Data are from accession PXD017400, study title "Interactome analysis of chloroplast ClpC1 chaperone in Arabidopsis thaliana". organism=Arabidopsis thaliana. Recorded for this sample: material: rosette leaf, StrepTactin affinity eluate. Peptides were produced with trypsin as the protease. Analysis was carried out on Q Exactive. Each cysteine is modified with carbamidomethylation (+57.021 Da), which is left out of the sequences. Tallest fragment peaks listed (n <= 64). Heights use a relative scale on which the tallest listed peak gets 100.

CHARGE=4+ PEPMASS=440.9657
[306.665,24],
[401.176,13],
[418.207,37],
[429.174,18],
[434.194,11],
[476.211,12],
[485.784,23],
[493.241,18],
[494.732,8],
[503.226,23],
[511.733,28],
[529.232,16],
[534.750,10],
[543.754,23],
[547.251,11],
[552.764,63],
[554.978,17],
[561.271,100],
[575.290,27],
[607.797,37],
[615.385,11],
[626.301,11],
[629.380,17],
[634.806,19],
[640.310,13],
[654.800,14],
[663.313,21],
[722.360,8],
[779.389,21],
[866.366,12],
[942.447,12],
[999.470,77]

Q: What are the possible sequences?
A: SKGYGFVRFGDENER, secure, 99%

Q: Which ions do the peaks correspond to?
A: y3+ at 418.207, y4+ at 547.251, y7+ at 866.366, y8++ at 511.733, y9++ at 561.271, y10++ at 634.806, y11++ at 663.313, b5+ at 493.241, b6+ at 640.310, b11++ at 607.797, y3-NH3+ at 401.176, y4-H2O+ at 529.232, y8-NH3++ at 503.226, y9-NH3++ at 552.764, y10-NH3++ at 626.301, y11-NH3++ at 654.800, b5-NH3+ at 476.211, b7-NH3+ at 722.360

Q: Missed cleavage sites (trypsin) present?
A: Cleavage was missed after K2 and R8, for a total of 2.

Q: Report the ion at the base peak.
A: The peak at m/z 561.271 belongs to y9++, i.e. the last 9 residues (VRFGDENER), charge 2+.

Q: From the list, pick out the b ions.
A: b5, b6 and b11.

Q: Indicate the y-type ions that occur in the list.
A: y3, y4, y7, y8, y9, y10 and y11.